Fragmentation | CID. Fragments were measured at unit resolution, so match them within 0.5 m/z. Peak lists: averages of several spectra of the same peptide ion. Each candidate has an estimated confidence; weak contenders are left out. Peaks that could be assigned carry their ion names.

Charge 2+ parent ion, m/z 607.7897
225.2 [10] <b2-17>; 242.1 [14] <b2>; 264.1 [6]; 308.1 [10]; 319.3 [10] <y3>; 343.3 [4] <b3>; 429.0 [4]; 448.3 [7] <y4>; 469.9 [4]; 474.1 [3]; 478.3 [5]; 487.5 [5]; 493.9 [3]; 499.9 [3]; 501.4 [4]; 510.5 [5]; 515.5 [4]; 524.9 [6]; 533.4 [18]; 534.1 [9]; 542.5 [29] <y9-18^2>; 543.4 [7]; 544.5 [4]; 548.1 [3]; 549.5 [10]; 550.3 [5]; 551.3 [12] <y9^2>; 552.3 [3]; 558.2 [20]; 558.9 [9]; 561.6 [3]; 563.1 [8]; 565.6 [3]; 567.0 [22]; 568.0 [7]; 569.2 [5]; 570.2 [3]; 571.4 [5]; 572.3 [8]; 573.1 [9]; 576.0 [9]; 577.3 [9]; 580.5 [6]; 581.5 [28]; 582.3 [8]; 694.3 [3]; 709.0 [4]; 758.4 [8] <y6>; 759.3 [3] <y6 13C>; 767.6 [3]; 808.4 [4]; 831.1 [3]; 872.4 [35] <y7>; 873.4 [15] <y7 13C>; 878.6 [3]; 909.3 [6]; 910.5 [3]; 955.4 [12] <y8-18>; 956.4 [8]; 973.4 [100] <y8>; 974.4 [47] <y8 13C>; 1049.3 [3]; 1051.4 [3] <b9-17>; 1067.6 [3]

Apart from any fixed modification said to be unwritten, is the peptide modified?
The answer is yes: oxidation on M5.

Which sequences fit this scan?
  IQTNM[Oxidation]YETAK (99%)

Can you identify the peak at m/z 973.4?
The m/z 973.4 peak is y8, meaning the last 8 residues (TNMYETAK), charge 1+.

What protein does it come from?
Putative proline--tRNA ligase C19C7.06 (prs1, O60155), residues 604 to 613.